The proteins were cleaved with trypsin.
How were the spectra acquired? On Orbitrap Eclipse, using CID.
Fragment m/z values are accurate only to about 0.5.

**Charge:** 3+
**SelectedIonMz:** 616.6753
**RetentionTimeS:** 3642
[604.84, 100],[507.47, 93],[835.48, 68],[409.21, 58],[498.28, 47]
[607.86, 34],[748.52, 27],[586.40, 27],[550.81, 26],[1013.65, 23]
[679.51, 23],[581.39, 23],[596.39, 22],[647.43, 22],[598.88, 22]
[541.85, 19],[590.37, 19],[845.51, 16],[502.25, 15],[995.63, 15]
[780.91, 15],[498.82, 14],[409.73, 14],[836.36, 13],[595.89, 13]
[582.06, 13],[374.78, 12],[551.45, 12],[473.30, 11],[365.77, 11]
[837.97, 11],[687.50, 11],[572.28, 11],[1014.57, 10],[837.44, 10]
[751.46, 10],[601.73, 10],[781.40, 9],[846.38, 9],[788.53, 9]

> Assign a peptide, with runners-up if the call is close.
  (+304.21)-ENVTSPAGTTINAIR: 99%

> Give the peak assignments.
473.30 [y4], 498.28 [y10-H2O^2], 502.25 [b7^2], 507.47 [y10^2], 550.81 [y11^2], 581.39 [b9^2], 586.40 [y5], 647.43 [b3], 679.51 [b11-H2O^2], 687.50 [y6], 748.52 [b4], 780.91 [b13^2], 788.53 [y7], 835.48 [b5], 836.36 [b5+i], 845.51 [y8], 846.38 [y8+i], 995.63 [y10-H2O], 1013.65 [y10], 1014.57 [y10+i]

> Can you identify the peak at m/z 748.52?
Peak m/z 748.52 -> b4: the first 4 residues (ENVT), charge 1+.